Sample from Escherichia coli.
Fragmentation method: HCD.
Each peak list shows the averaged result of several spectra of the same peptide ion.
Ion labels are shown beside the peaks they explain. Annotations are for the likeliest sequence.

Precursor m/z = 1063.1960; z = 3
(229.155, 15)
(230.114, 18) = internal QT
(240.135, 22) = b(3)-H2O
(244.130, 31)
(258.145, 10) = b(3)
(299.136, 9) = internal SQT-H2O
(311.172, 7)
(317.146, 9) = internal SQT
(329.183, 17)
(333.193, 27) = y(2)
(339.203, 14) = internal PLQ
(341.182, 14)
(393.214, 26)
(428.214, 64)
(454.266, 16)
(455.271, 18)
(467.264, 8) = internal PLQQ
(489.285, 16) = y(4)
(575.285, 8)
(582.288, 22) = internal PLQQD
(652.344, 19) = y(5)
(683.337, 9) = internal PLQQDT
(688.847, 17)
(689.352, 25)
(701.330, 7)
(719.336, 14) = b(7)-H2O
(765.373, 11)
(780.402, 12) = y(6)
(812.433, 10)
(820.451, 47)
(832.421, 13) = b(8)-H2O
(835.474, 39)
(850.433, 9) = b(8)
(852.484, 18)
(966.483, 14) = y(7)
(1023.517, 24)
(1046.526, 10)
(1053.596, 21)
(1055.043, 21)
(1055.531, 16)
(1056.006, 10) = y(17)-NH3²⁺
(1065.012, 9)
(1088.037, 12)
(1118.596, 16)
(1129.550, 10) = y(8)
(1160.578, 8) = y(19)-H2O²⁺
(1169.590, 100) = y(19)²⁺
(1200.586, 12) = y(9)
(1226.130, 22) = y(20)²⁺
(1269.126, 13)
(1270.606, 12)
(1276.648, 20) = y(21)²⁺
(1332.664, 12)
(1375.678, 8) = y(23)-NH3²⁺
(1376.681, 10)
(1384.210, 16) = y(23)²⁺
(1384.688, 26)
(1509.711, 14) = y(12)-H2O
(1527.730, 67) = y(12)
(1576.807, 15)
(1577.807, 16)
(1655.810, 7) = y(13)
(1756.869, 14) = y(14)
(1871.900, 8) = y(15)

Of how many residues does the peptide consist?
27 residues.

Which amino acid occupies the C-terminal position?
Residue: lysine (K).

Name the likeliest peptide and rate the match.
1. LSGYSQTLPLQQDTKPTEAYWQYGVWK - near certain, 99%

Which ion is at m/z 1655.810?
m/z: 1655.810 | Ion: y(13) | Description: the last 13 residues (KPTEAYWQYGVWK), charge 1+

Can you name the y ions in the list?
y2, y4, y5, y6, y7, y8, y9, y12, y13, y14, y15, y19, y20, y21 and y23.